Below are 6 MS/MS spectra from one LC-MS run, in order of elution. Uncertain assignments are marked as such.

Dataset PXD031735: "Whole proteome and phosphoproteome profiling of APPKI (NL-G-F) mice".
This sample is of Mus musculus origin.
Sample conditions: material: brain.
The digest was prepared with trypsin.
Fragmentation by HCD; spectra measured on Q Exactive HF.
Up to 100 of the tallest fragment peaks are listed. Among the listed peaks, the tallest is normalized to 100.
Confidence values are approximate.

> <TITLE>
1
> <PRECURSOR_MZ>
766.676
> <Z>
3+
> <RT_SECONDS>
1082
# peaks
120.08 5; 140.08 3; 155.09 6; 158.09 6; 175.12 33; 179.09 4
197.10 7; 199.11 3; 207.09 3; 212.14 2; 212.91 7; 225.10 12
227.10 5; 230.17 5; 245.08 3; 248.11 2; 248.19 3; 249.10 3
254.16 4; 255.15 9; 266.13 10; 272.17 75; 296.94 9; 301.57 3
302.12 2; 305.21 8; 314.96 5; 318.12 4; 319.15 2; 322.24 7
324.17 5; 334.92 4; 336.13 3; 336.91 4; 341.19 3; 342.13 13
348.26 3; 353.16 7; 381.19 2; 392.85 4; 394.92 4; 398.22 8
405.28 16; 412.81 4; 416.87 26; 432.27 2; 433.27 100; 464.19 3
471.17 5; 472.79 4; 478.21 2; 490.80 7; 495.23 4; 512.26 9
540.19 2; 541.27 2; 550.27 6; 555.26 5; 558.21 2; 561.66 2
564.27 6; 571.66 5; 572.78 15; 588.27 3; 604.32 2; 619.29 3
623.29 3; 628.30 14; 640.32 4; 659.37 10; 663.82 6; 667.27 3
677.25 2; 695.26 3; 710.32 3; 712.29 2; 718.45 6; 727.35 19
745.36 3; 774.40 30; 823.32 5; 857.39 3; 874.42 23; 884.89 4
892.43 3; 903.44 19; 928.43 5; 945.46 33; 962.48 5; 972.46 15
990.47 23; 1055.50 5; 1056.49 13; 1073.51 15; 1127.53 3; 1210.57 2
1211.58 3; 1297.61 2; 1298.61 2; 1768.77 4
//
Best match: (tmtpro)-QPEDESHQAFSQNGS(ph)PR
How sure: 99%
Monoisotopic mass: 2297.0035 Da
Backbone bonds with an ion: 10 of 16
Protein: Membrane-associated guanylate kinase, WW and PDZ domain-containing protein 3 (Magi3, Q9EQJ9)
Peaks accounted for: 120.08 immonium F | 158.09 y(1)-NH3 | 175.12 y(1) | 197.10 int. SH-CO | 199.11 int. PE-CO | 207.09 int. SH-H2O | 225.10 int. SH | 227.10 int. PE | 245.08 int. ED | 254.16 y(2)-H2O | 255.15 y(2)-NH3 | 266.13 int. HQ | 272.17 y(2) | 305.21 intact tag | 341.19 y(3)-H3PO4 | 342.13 int. PED | 353.16 int. SHQ | 398.22 y(4)-H3PO4 | 405.28 a(1) | 433.27 b(1) | 471.17 int. PEDE | 512.26 y(5)-H3PO4 | 555.26 b(7)-H2O++ | 558.21 int. PEDES | 564.27 b(7)++ | 619.29 b(8)-H2O++ | 628.30 b(8)++ | 640.32 y(6)-H3PO4 | 659.37 b(3) | 663.82 b(9)++ | 695.26 int. PEDESH | 727.35 y(7)-H3PO4 | 774.40 b(4) | 874.42 y(8)-H3PO4 | 903.44 b(5) | 945.46 y(9)-H3PO4 | 962.48 a(6) | 972.46 b(6)-H2O | 990.47 b(6) | 1073.51 y(10)-H3PO4 | 1127.53 b(7) | 1210.57 y(11)-H3PO4 | 1211.58 y(11)-H3PO4 isotope | 1297.61 y(12)-H3PO4 | 1298.61 y(12)-H3PO4 isotope

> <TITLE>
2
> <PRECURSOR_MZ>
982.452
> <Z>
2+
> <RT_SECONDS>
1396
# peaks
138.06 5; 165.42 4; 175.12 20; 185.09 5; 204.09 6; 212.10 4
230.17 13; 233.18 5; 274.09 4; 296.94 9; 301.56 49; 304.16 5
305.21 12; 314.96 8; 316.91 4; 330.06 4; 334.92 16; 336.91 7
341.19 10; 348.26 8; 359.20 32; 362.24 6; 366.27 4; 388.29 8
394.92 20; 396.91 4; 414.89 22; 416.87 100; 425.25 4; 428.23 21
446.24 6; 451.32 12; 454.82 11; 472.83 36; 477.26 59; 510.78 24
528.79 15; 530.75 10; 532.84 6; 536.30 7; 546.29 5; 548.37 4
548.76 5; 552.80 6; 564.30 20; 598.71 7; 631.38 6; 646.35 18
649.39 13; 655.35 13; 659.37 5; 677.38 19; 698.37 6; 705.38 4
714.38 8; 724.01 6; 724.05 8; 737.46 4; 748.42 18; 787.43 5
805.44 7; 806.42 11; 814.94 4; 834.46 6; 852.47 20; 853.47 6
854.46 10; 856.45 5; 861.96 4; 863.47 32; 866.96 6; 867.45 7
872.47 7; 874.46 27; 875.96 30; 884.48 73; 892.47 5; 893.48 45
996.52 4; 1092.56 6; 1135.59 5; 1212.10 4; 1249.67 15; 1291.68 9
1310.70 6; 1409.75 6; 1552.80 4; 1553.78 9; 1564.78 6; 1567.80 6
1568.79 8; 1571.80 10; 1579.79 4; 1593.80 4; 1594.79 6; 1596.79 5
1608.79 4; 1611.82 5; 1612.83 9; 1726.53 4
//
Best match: (tmtpro)-GDSLAGS(ph)PVNRS(ph)PSR
How sure: 95%
Monoisotopic mass: 1962.8886 Da
Backbone bonds with an ion: 8 of 14
Protein: Metal transporter (Cnnm1, A0A286YDL2)
Peaks accounted for: 175.12 y(1) | 305.21 intact tag | 341.19 y(3)-H2O | 359.20 y(3) | 362.24 b(1) | 428.23 y(4)-H3PO4 | 477.26 b(2) | 536.30 a(3) | 546.29 b(3)-H2O | 564.30 b(3) | 649.39 a(4) | 659.37 b(4)-H2O | 677.38 b(4) | 698.37 y(6)-H3PO4 | 748.42 b(5) | 787.43 b(6)-H2O | 805.44 b(6) | 874.46 b(7)-H3PO4

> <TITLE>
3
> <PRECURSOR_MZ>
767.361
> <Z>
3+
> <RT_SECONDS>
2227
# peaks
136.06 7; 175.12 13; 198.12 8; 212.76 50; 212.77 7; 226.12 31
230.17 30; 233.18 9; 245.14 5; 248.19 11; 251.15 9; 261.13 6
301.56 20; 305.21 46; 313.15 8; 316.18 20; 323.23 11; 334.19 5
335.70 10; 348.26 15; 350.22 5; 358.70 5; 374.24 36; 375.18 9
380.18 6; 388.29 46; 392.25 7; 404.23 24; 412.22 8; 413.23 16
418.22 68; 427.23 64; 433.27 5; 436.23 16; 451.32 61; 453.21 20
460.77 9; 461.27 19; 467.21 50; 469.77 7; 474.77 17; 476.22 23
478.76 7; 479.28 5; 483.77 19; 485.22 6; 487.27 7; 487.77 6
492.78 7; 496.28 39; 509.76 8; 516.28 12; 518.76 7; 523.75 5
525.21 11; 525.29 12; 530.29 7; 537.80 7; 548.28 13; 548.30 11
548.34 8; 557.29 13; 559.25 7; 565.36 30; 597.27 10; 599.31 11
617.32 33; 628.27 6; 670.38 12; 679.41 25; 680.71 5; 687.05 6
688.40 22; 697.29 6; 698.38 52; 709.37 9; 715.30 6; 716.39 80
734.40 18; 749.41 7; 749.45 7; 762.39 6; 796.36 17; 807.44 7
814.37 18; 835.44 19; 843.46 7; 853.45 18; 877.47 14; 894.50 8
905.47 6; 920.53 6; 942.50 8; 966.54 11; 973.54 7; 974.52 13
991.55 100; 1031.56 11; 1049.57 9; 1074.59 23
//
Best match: (tmtpro)-SSS(ph)S(ph)VHLM(ox)PQSNNK(tmtpro)
How sure: 50%
Close rivals: (tmtpro)-S(ph)SSS(ph)VHLM(ox)PQSNNK(tmtpro) 25%; (tmtpro)-SS(ph)SS(ph)VHLM(ox)PQSNNK(tmtpro) 20%
The site of the modification is ambiguous.
Protein: Calcium/calmodulin-dependent protein kinase type II subunit gamma (Camk2g, Q923T9)
Peaks accounted for (top candidate): 305.21 intact tag | 313.15 int. PQS | 350.22 int. VHL | 392.25 b(1) | 451.32 y(1) | 461.27 b(2)-H2O | 476.22 b(6)-H3PO4++ | 479.28 b(2) | 487.27 y(6)-H2O++ | 487.77 y(6)-NH3++ | 496.28 y(6)++ | 525.21 b(6)++ | 548.30 b(3)-H3PO4 | 548.34 y(2)-NH3 | 565.36 y(2) | 628.27 b(3)-H2O | 679.41 y(3) | 715.30 b(4)-H3PO4 | 749.41 y(4)-NH3 | 814.37 b(5)-H3PO4 | 877.47 y(5)-NH3 | 894.50 y(5) | 973.54 y(6)-H2O | 974.52 y(6)-NH3 | 991.55 y(6) | 1074.59 y(7)-CH4SO

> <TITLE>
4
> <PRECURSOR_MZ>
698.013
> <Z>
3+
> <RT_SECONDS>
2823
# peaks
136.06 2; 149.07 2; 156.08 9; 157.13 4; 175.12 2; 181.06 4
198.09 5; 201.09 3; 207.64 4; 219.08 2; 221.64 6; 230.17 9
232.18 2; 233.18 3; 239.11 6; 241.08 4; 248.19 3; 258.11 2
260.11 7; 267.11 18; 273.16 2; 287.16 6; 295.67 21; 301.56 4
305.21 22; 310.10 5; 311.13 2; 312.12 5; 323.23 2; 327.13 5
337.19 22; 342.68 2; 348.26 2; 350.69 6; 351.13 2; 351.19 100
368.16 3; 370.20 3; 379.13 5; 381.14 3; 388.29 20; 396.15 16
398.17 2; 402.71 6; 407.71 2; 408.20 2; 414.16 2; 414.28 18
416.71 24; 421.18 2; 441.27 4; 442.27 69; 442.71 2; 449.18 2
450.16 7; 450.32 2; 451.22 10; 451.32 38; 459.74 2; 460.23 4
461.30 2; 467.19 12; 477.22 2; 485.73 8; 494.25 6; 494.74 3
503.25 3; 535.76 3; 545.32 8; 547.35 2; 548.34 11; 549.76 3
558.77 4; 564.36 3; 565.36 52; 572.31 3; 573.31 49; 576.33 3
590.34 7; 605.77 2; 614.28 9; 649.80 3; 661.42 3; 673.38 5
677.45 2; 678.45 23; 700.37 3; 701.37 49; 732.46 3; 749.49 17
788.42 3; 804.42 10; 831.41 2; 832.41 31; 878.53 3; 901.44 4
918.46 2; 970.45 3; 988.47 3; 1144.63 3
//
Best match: (tmtpro)-HMQMS(ph)SQEALNK(tmtpro)
How sure: 60%
Close rivals: (tmtpro)-HMQMSS(ph)QEALNK(tmtpro) 40%
The site of the modification is ambiguous.
Protein: Voltage-dependent R-type calcium channel subunit alpha-1E (Cacna1e, Q61290)
Peaks accounted for (top candidate): 201.09 int. EA | 221.64 b(1)++ | 258.11 int. QE | 260.11 int. MQ | 287.16 b(2)++ | 305.21 intact tag | 342.68 b(3)-NH3++ | 351.19 b(3)++ | 407.71 b(4)-H2O++ | 408.20 b(4)-NH3++ | 414.28 a(1) | 416.71 b(4)++ | 442.27 b(1) | 451.22 b(5)-H3PO4++ | 451.32 y(1) | 494.74 b(6)-H3PO4++ | 545.32 a(2) | 547.35 y(2)-H2O | 548.34 y(2)-NH3 | 558.77 b(7)-H3PO4++ | 565.36 y(2) | 573.31 b(2) | 661.42 y(3)-NH3 | 673.38 a(3) | 678.45 y(3) | 701.37 b(3) | 732.46 y(4)-NH3 | 749.49 y(4) | 804.42 a(4) | 832.41 b(4) | 878.53 y(5) | 901.44 b(5)-H3PO4 | 988.47 b(6)-H3PO4

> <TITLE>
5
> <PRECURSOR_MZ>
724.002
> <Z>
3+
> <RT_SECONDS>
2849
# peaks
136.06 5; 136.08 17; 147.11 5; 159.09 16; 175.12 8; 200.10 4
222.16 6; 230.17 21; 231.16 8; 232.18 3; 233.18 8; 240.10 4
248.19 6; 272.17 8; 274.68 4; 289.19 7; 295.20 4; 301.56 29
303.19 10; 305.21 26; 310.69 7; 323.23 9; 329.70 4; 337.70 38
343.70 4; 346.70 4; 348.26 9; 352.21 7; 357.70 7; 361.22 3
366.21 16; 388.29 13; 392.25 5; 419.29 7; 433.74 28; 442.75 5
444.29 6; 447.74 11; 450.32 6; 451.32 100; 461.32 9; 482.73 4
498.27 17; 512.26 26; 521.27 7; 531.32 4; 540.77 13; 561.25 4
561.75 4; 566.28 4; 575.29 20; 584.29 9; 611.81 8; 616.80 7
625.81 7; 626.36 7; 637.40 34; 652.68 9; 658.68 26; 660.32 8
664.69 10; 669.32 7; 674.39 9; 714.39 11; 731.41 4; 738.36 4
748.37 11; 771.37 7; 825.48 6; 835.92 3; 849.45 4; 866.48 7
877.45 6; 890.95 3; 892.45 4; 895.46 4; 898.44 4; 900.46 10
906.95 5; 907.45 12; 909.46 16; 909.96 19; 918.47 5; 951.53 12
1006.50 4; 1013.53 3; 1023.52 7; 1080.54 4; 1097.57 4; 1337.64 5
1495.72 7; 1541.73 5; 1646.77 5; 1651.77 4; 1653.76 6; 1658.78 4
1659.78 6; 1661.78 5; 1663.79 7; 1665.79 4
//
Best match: (tmtpro)-RSGS(ph)GYEGS(ph)TSWK(tmtpro)
How sure: 55%
Close rivals: (tmtpro)-RSGS(ph)GYEGSTS(ph)WK(tmtpro) 30%; (tmtpro)-RSGS(ph)GYEGST(ph)SWK(tmtpro) 15%
The site of the modification is ambiguous.
Protein: C-type lectin domain family 2 member L (Clec2l, P0C7M9)
Peaks accounted for (top candidate): 136.08 immonium Y | 159.09 immonium W | 231.16 b(1)++ | 274.68 b(2)++ | 303.19 b(3)++ | 305.21 intact tag | 310.69 y(2)-NH3++ | 337.70 b(4)-H3PO4++ | 366.21 b(5)-H3PO4++ | 447.74 b(6)-H3PO4++ | 451.32 y(1) | 461.32 b(1) | 512.26 b(7)-H3PO4++ | 531.32 b(2)-NH3 | 540.77 b(8)-H3PO4++ | 561.25 b(7)++ | 561.75 b(7)++ isotope | 637.40 y(2) | 674.39 b(4)-H3PO4 | 731.41 b(5)-H3PO4 | 825.48 y(4) | 951.53 y(6)-H3PO4 | 1023.52 b(7)-H3PO4 | 1080.54 b(8)-H3PO4

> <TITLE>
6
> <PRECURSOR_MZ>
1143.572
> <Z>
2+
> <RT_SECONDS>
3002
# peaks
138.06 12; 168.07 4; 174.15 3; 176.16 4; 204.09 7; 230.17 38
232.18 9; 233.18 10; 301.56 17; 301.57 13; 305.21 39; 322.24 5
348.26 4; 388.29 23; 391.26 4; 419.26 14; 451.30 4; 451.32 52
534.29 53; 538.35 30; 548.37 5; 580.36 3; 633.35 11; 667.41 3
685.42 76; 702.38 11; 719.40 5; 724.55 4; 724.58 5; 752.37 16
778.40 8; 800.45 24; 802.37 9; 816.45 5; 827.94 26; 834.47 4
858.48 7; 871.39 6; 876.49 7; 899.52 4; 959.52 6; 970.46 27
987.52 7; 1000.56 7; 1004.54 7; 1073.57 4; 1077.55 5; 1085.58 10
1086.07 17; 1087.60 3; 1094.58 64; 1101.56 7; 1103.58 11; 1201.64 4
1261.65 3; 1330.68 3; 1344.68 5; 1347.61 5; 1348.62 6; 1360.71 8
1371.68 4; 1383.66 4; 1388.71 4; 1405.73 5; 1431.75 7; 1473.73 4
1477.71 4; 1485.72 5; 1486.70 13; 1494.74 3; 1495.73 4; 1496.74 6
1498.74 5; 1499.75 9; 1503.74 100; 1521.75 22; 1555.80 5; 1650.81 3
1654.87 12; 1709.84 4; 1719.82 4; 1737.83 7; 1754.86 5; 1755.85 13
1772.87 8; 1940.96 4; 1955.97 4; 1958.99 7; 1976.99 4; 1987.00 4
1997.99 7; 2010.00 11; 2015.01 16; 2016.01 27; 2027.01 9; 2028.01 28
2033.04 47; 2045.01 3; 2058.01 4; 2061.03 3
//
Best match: (tmtpro)-NDVS(ph)RENSTVDFSK(tmtpro)
How sure: 99%
Monoisotopic mass: 2285.1186 Da
Backbone bonds with an ion: 12 of 13
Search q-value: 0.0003
Protein: Sodium-driven chloride bicarbonate exchanger (Slc4a10, Q5DTL9)
Peaks accounted for: 305.21 intact tag | 391.26 a(1) | 419.26 b(1) | 451.32 y(1) | 534.29 b(2) | 538.35 y(2) | 633.35 b(3) | 667.41 y(3)-H2O | 685.42 y(3) | 702.38 b(4)-H3PO4 | 752.37 b(11)-H3PO4++ | 778.40 y(11)-H3PO4++ | 800.45 y(4) | 827.94 y(12)-H3PO4++ | 858.48 b(5)-H3PO4 | 899.52 y(5) | 987.52 b(6)-H3PO4 | 1000.56 y(6) | 1087.60 y(7) | 1094.58 parent-H3PO4++ | 1101.56 b(7)-H3PO4 | 1201.64 y(8) | 1330.68 y(9) | 1388.71 b(10)-H3PO4 | 1503.74 b(11)-H3PO4 | 1555.80 y(11)-H3PO4 | 1650.81 b(12)-H3PO4 | 1654.87 y(12)-H3PO4 | 1737.83 b(13)-H3PO4